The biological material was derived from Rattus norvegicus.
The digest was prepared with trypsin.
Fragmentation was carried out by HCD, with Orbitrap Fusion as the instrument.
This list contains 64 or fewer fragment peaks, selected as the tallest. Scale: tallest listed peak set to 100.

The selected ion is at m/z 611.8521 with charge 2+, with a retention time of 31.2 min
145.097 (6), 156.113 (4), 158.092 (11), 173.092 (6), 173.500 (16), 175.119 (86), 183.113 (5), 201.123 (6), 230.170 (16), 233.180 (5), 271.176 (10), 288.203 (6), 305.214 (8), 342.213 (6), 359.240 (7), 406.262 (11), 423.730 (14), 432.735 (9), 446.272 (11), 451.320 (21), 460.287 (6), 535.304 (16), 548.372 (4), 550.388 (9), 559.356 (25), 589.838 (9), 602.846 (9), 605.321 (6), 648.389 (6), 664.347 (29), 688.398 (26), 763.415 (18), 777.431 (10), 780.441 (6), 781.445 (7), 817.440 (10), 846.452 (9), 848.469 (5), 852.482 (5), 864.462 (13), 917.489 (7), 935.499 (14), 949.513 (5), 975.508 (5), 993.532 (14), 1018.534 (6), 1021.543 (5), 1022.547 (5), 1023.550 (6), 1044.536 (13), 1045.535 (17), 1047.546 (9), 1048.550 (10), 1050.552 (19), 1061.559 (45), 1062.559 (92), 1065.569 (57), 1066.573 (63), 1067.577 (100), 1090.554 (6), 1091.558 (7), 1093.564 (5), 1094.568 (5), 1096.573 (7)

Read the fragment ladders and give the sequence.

With a charge of 2+, the precursor at m/z 611.8521 amounts to 1221.690 Da as a neutral molecule.

y series, reading in from the C-terminus, initial value water plus a proton (19.018):
y1 175.119: +156.101 = R
y2 288.203: +113.084 = L/I
y3 359.240: +71.037 = A
y4 460.287: +101.047 = T
y5 559.356: +99.069 = V
y6 688.398: +129.042 = E
y7 817.440: +129.042 = E
MH+ minus the last y ion: 405.26 = T with the terminal +304.21

b ladder, starting at 1.007 for a proton, read from the N-terminus:
b1 406.262: +405.255 = T with the terminal +304.21
b2 535.304: +129.042 = E
b3 664.347: +129.043 = E
b4 763.415: +99.068 = V
b5 864.462: +101.047 = T
b6 935.499: +71.037 = A
The whole peptide (MH+ - H2O) lies 269.19 above the last b ion, matching possibly L/I + R (order not shown)

The sequence assigned to this spectrum is [+304.2071]-TEEVTALR, and its computed mass is 1221.689 Da. The mass differences alone cannot distinguish L from I.

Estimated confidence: 0.99
Explained peaks:
y(1): 175.119
y(2): 288.203
y(3): 359.240
y(4): 460.287
y(5): 559.356
y(6): 688.398
y(7): 817.440
b(1): 406.262
b(2): 535.304
b(3): 664.347
b(4): 763.415
b(5): 864.462
b(6): 935.499
y(1)-NH3: 158.092
y(2)-NH3: 271.176
y(3)-NH3: 342.213
b(5)-H2O: 846.452
b(6)-H2O: 917.489
precursor-H2O++: 602.846
cleaved tag: 305.214